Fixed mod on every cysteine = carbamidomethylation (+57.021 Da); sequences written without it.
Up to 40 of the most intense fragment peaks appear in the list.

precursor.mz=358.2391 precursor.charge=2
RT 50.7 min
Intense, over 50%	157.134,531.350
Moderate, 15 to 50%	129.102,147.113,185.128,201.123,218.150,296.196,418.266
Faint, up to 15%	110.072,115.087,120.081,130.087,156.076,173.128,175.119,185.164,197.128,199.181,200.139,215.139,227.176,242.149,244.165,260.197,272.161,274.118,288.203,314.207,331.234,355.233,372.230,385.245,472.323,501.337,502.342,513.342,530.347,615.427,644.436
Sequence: TLGLAIK
Est. probability: 50%
Alternative assignments: TLGIALK (prob. 50%)
The sequence fits with Ile and with Leu.
Neutral mass: 714.464 Da
Peak identities (best match): y1-H2O 129.102 | y1-NH3 130.087 | y1 147.113 | b2-H2O 197.128 | b2 215.139 | a3 244.165 | y2 260.197 | b3 272.161 | y3-NH3 314.207 | y3 331.234 | b4 385.245 | y5 501.337

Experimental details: The sample was prepared from Homo sapiens. Sample details: material: tumor tissue; clinical group: papillary craniopharyngioma. The digesting enzyme was trypsin. Acquisition details: instrument Q Exactive Plus, fragmentation HCD.